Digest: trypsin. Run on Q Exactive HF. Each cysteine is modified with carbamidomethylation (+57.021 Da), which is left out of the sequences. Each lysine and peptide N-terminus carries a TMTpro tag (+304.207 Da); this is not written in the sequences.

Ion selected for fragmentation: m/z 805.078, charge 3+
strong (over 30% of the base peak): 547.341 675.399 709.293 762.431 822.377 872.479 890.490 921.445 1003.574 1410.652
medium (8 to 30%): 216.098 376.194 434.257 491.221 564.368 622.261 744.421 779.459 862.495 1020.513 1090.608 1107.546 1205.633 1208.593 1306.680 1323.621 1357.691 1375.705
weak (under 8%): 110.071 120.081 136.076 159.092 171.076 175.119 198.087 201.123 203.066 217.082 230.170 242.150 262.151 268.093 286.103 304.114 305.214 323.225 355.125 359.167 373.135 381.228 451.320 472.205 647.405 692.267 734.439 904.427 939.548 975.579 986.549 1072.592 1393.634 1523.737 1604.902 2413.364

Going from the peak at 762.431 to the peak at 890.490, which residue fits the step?
For a gap of 128.059, the match is glutamine (Q), with residue mass 128.059.

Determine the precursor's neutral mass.
2412.212 Da. Working: subtract the proton mass 1.00728 from the m/z, then multiply by 3.

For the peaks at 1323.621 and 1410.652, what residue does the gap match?
The difference is 87.031, which corresponds to serine (S), residue mass 87.032.

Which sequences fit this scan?
ELQSQISDTSVVLSMDNSR
Assignment confidence: 0.99

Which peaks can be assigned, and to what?
y1 at 175.119, y2 at 262.151, y3 at 376.194, y4 at 491.221, y5 at 622.261, y6 at 709.293, y7 at 822.377, y8 at 921.445, y9 at 1020.513, y10 at 1107.546, y11 at 1208.593, y12 at 1323.621, y13 at 1410.652, y14 at 1523.737, b1 at 434.257, b2 at 547.341, b3 at 675.399, b4 at 762.431, b5 at 890.490, b6 at 1003.574, b7 at 1090.608, b8 at 1205.633, b9 at 1306.680, y3-NH3 at 359.167, y6-NH3 at 692.267, y8-NH3 at 904.427, y13-NH3 at 1393.634, b4-H2O at 744.421, b5-H2O at 872.479, b6-NH3 at 986.549, b7-H2O at 1072.592, b10-H2O at 1375.705, a3 at 647.405, a4 at 734.439, a5 at 862.495, a6 at 975.579, int. QS-H2O at 198.087, int. IS at 201.123, int. SD at 203.066, int. QS at 216.098, int. DT at 217.082, int. LQ at 242.150, int. SDT-H2O at 286.103, int. SDT at 304.114, whole tag at 305.214